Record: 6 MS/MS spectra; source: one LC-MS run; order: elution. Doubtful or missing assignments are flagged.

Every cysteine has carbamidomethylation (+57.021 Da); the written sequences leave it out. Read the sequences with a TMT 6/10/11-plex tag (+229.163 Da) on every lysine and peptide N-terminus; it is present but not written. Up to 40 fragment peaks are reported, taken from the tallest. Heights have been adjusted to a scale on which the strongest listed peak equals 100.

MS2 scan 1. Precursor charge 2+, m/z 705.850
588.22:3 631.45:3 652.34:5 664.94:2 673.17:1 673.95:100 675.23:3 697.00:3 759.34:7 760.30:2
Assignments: 759.34 -> y7; 652.34 -> b3; 697.00 -> precursor-H2O++; 760.30 -> y7 iso1
Putative peptide: CM(+15.99)DISLSPSR
How sure: toss-up
Neutral mass: 1409.685 Da

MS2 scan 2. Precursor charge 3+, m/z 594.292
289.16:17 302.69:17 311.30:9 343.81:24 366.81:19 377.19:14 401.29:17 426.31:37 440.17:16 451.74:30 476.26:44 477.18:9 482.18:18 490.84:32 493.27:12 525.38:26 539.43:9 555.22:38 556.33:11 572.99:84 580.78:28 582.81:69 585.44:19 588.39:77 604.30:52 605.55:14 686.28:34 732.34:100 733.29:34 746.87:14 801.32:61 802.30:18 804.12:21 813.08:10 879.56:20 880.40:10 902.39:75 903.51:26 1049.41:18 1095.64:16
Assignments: 732.34 -> b4; 588.39 -> precursor-H2O+++; 902.39 -> y7; 801.32 -> y6; 604.30 -> b3; 476.26 -> b2; 555.22 -> y4; 426.31 -> y3; 686.28 -> y5; 733.29 -> b4 iso1; 490.84 -> b6++; 451.74 -> y7++; 903.51 -> y7 iso1; 525.38 -> y8++; 343.81 -> y5++; 804.12 -> b11++; 879.56 -> b5; 366.81 -> b4++; 802.30 -> y6 iso1; 1049.41 -> y8; 289.16 -> y2; 302.69 -> b3++; 401.29 -> y6++; 1095.64 -> b7; 746.87 -> b10++; 377.19 -> b1; 556.33 -> y4 iso1; 880.40 -> b5 iso1; 539.43 -> b7-H2O++; 477.18 -> b2 iso1
Putative peptide: FVQQFTDMEHNR
How sure: near certain
Modifications: only the fixed ones
Chemical formula: C75[13C]4H118N21[15N]O23S
Share of listed intensity explained: 77%
From protein: Fatty acid synthase (FASN, P49327)
Location: 2371-2382
Organism: Homo sapiens
Neutral mass: 1779.854 Da

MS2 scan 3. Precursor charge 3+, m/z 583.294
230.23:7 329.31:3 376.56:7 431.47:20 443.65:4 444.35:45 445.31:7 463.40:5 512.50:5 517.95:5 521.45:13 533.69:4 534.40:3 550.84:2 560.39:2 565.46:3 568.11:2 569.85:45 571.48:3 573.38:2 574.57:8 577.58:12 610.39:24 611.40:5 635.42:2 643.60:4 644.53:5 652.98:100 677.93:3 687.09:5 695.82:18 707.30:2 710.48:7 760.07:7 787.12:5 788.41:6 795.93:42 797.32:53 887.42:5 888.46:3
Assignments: -
Putative peptide: not identified
Neutral mass: 1746.860 Da

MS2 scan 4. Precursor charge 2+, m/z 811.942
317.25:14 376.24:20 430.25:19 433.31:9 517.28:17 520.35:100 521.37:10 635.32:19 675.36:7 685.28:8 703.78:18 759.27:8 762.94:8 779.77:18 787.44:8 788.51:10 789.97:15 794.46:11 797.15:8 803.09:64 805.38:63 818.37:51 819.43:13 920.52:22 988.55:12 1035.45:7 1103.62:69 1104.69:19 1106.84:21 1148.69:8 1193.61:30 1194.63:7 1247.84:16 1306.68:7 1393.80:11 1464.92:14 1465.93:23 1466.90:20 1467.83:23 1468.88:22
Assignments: 520.35 -> y3; 1103.62 -> b8; 803.09 -> precursor-H2O++; 805.38 -> y6; 818.37 -> b5; 1193.61 -> y9; 920.52 -> y7; 376.24 -> y1; 1104.69 -> b8 iso1; 635.32 -> y4; 430.25 -> b2; 517.28 -> b3; 1247.84 -> b10; 317.25 -> b1; 819.43 -> b5 iso1; 988.55 -> b7; 788.51 -> y6-NH3; 521.37 -> y3 iso1; 433.31 -> y2; 787.44 -> y6-H2O; 685.28 -> b4-H2O; 1306.68 -> y10; 675.36 -> a4; 1194.63 -> y9 iso1
Putative peptide: SISWDGLDSGK
How sure: near certain
Modifications: only the fixed ones
Chemical formula: C66[13C]8H117N15[15N]2O23
Share of listed intensity explained: 72%
From protein: Phosphatidylethanolamine-binding protein 1 (PEBP1, P30086)
Location: 52-62
Organism: Homo sapiens
Neutral mass: 1621.869 Da

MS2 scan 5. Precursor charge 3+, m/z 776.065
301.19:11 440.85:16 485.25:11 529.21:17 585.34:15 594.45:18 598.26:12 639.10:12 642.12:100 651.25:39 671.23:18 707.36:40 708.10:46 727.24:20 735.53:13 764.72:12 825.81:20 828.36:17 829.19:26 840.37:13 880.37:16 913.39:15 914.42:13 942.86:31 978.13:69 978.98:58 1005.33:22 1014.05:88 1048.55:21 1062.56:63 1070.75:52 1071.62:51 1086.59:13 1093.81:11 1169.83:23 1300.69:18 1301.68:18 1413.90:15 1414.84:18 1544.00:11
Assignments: 642.12 -> b10-H2O++; 978.13 -> b16++; 1070.75 -> b18++; 707.36 -> b11++; 651.25 -> b10++; 942.86 -> b15++; 1301.68 -> b10 iso1; 594.45 -> b9++; 1300.69 -> b10; 671.23 -> y7; 828.36 -> b13++; 1413.90 -> b11; 913.39 -> y9; 1086.59 -> b8; 301.19 -> y3 or b1
Putative peptide: ATYATSDFTLLELNNAANPA
How sure: very likely
Modifications: only the fixed ones
Chemical formula: C100[13C]4H161N24[15N]O35
Share of listed intensity explained: 43%
From protein: Protease 1 (P15636)
Location: 312-331
Organism: Achromobacter lyticus
Neutral mass: 2325.173 Da

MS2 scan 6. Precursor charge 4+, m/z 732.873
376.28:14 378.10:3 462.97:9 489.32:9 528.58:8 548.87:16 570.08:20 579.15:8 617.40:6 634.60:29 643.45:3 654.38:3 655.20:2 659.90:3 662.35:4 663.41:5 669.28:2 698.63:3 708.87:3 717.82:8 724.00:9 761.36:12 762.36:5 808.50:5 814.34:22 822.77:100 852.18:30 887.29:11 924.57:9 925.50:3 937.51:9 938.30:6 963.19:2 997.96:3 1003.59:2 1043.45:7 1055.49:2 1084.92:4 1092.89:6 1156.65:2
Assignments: 822.77 -> y11++; 376.28 -> y1; 761.36 -> b5; 887.29 -> y12++; 937.51 -> y13++; 462.97 -> b6++; 489.32 -> y2; 924.57 -> b6; 717.82 -> y9++; 617.40 -> y3; 762.36 -> b5 iso1; 662.35 -> b4; 925.50 -> b6 iso1; 659.90 -> y8++; 1055.49 -> b7
Putative peptide: GFEVVYMTEPIDEYCVQQLK with a sodium ion in place of a proton (+21.982 Da); the site is not settled
How sure: very likely
Neutral mass: 2927.463 Da

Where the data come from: Organism of origin: Homo sapiens. The study maps proteins near the angiotensin II type 1 receptor (AT1R) after stimulation with six ligands of different bias (full agonist, partial agonist, G protein-biased and beta-arrestin-biased agonists) at 90 s, 10 min and 60 min, using APEX peroxidase proximity labeling in receptor-overexpressing cells. Biotinylated proteins were enriched and quantified by multiplexed TMT proteomics, with four independent experiments per time point. The sample was digested using trypsin. Fragmentation by CID. Expect fragment mass errors of up to 0.5 m/z.